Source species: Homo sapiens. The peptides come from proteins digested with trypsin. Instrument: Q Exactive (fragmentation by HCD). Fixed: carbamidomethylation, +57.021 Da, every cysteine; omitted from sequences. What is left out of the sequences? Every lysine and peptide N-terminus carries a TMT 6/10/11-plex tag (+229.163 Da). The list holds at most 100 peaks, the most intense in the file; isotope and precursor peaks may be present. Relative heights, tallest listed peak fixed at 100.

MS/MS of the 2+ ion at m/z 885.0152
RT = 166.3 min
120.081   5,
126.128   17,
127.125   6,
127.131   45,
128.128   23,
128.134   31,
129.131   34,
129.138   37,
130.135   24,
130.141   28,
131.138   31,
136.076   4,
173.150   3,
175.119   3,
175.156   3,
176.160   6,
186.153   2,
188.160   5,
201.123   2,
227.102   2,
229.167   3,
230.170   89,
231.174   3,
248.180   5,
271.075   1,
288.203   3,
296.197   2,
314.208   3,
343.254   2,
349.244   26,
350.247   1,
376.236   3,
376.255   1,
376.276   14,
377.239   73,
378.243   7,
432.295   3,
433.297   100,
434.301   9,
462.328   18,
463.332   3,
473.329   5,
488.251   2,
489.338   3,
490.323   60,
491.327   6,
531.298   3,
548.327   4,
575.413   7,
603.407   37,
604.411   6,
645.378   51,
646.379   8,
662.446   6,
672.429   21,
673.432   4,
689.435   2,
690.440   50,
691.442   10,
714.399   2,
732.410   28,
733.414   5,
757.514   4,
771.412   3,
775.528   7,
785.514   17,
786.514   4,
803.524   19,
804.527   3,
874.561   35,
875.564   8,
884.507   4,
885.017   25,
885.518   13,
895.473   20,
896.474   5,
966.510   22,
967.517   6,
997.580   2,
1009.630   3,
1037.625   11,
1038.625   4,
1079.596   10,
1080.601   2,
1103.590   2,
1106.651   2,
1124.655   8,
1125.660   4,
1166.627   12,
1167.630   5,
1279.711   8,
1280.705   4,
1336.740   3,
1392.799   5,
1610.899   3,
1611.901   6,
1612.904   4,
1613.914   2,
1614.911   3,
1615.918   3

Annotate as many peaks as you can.
376.28 [y1] | 433.30 [y2] | 548.33 [y3] | 645.38 [y4] | 732.41 [y5] | 895.47 [y6] | 966.51 [y7] | 1079.60 [y8] | 1166.63 [y9] | 1279.71 [y10] | 1392.80 [y11] | 377.24 [b1] | 490.32 [b2] | 603.41 [b3] | 690.44 [b4] | 803.52 [b5] | 874.56 [b6] | 1037.63 [b7] | 1124.66 [b8] | 1336.74 [b10] | 531.30 [y3-NH3] | 714.40 [y5-H2O] | 672.43 [b4-H2O] | 785.51 [b5-H2O] | 1106.65 [b8-H2O] | 349.24 [a1] | 462.33 [a2] | 575.41 [a3] | 662.45 [a4] | 775.53 [a5] | 1009.63 [a7] | 885.02 [precursor 2+] | 201.12 [internal LS] | 296.20 [internal ILS-H2O] | 314.21 [internal ILS] | 120.08 [F immonium] | 136.08 [Y immonium] | 230.17 [cleaved tag] | 126.13 [tag reporter] | 127.13 [tag reporter] | 127.13 [tag reporter] | 128.13 [tag reporter] | 128.13 [tag reporter] | 129.13 [tag reporter] | 129.14 [tag reporter] | 130.14 [tag reporter] | 130.14 [tag reporter] | 131.14 [tag reporter] | 231.17 [cleaved tag iso1] | 350.25 [a1 iso1] | 378.24 [b1 iso1] | 434.30 [y2 iso1] | 463.33 [a2 iso1] | 491.33 [b2 iso1] | 604.41 [b3 iso1] | 646.38 [y4 iso1] | 673.43 [b4-H2O iso1] | 691.44 [b4 iso1] | 733.41 [y5 iso1] | 786.51 [b5-H2O iso1] | 804.53 [b5 iso1] | 875.56 [b6 iso1] | 885.52 [precursor 2+ iso1] | 896.47 [y6 iso1] | 967.52 [y7 iso1] | 1038.63 [b7 iso1] | 1080.60 [y8 iso1] | 1125.66 [b8 iso1] | 1167.63 [y9 iso1] | 1280.71 [y10 iso1]

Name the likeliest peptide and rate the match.
FILSIAYSPDGK
Assignment confidence: 99%

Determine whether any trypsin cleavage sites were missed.
The peptide contains none.

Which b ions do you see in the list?
b1, b2, b3, b4, b5, b6, b7, b8 and b10.

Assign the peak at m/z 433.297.
Peak at m/z 433.297, assigned y2: the last 2 residues (GK), charge 1+.

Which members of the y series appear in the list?
y1, y2, y3, y4, y5, y6, y7, y8, y9, y10 and y11.